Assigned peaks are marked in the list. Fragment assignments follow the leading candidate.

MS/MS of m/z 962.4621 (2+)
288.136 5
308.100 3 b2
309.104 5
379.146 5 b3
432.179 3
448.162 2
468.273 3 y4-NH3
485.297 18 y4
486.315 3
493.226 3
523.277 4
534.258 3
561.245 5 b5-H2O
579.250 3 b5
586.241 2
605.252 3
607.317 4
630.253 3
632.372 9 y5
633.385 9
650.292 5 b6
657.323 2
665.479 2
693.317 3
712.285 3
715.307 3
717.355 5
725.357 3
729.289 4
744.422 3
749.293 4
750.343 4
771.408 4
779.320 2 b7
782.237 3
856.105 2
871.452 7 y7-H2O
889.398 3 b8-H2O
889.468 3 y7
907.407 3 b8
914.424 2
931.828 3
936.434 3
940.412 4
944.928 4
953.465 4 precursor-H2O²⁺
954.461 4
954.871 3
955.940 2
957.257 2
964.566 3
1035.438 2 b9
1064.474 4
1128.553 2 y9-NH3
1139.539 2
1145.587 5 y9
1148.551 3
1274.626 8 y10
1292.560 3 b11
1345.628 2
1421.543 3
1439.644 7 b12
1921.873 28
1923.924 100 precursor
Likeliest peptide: FC[+57.0215]ALSAEQQEQFPLQK (98%)
Chemical formula: C85H130N22O27S | Mass error: -5.2 ppm | Explained intensity: 54% | Bond coverage: 9 of 15 | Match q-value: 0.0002 | Protein match: Inactive peptidyl-prolyl cis-trans isomerase FKBP6 (Fkbp6, Q91XW8) | Protein's organism: Mus musculus | Measured neutral mass: 1922.910 Da | Residues the ladder does not order: F1-C2, L4-S5, E10-Q11, P13-K16

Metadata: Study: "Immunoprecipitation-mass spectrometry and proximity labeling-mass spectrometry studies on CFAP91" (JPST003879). Taxon: Mus musculus. Sample conditions: method: nanoLC-MS/MS, timsTOF Pro. enzyme=trypsin.